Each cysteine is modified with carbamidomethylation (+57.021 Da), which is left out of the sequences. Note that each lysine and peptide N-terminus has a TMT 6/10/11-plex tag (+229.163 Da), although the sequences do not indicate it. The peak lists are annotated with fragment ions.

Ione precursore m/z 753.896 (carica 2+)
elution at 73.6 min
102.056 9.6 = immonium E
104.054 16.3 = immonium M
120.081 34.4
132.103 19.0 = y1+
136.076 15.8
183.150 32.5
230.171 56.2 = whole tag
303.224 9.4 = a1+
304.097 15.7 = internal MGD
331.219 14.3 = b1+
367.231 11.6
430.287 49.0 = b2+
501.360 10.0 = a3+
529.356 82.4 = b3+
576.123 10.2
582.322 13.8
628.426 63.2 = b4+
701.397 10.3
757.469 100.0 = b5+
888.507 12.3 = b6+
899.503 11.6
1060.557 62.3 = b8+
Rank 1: TVVVEMGDVESL - very strong
Modified residues: only the fixed ones
Calculated monoisotopic mass: 1505.7850 Da
Observed mass: 1505.777 Da
Residues whose order the peaks leave open: G7-D8, V9-S11

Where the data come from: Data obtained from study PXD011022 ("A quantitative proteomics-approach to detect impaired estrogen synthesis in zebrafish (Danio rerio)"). The sample analysed here came from Danio rerio. The sample: material: testis; time: 21 days exposure. The enzyme used for digestion was trypsin. Source instrument: Q Exactive.